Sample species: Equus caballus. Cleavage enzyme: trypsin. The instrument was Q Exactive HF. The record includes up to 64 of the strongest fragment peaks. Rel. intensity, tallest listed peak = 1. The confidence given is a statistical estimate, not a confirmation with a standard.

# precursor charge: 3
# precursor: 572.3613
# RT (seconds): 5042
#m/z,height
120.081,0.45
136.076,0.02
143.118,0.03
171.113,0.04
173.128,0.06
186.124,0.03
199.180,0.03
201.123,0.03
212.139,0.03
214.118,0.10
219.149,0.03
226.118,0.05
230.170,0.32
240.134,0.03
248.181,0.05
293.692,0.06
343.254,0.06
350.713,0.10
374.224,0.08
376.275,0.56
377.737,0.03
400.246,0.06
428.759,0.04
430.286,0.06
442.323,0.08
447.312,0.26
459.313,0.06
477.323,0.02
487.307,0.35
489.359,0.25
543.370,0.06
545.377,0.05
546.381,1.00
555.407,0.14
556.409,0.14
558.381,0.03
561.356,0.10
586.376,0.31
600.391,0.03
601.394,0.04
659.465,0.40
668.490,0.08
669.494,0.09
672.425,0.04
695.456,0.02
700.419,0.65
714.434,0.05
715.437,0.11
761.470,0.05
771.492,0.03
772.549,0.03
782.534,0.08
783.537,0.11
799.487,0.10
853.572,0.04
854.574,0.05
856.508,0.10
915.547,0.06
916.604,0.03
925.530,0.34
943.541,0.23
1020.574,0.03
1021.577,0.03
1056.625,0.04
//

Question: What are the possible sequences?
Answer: (tmt)-GSIVNVGSIIGLK(tmt) - secure

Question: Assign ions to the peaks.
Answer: y(1) = 376.275; y(2) = 489.359; y(3) = 546.381; y(4) = 659.465; y(5) = 772.549; y(7) = 916.604; b(2) = 374.224; b(3) = 487.307; b(4) = 586.376; b(5) = 700.419; b(6) = 799.487; b(7) = 856.508; b(8) = 943.541; b(9) = 1056.625; b(8)-H2O = 925.530; a(3) = 459.313; a(4) = 558.381; a(5) = 672.425; a(6) = 771.492; a(8) = 915.547; internal IG-CO = 143.118; internal IG = 171.113; internal SI-CO = 173.128; internal VN-CO = 186.124; internal SI = 201.123; internal VN = 214.118; intact tag = 230.170

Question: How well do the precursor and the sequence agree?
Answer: Referenced to the computed m/z of 572.3659, the error is -8.0 ppm.